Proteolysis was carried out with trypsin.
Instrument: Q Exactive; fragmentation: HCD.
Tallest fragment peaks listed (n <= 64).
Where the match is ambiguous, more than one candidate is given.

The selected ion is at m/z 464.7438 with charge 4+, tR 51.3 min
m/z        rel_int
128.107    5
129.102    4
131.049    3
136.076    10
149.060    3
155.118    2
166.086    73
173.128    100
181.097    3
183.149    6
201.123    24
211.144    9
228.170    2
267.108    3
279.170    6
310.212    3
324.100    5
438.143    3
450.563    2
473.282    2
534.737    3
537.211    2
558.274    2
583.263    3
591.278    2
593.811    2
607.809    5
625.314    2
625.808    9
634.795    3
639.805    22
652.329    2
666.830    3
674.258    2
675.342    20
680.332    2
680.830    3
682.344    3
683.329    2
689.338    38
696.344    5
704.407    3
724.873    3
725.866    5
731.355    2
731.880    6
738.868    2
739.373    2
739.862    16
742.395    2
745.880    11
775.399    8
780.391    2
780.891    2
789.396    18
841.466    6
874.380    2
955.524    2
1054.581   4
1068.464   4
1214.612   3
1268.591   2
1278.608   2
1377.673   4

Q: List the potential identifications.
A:
1. TVYC[Carbamidomethyl]NVHKHEPLVLF - 0.99

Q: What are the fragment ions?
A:
- imm Y, 136.076
- y1, 166.086
- a2, 173.128
- int(PL-CO), 183.149
- b2, 201.123
- int(PL), 211.144
- int(HE), 267.108
- y2, 279.170
- int(PLV), 310.212
- int(YC[Carbamidomethyl]), 324.100
- int(YC[Carbamidomethyl]N), 438.143
- int(VYC[Carbamidomethyl]N), 537.211
- b10²⁺, 634.795
- b12-NH3²⁺, 731.355
- b12²⁺, 739.862
- b13-H2O²⁺, 780.391
- b13-NH3²⁺, 780.891
- b13²⁺, 789.396
- b7, 874.380
- b10, 1268.591

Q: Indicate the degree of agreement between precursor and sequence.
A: The mass error is +0.5 ppm, as the calculated m/z is 464.7435.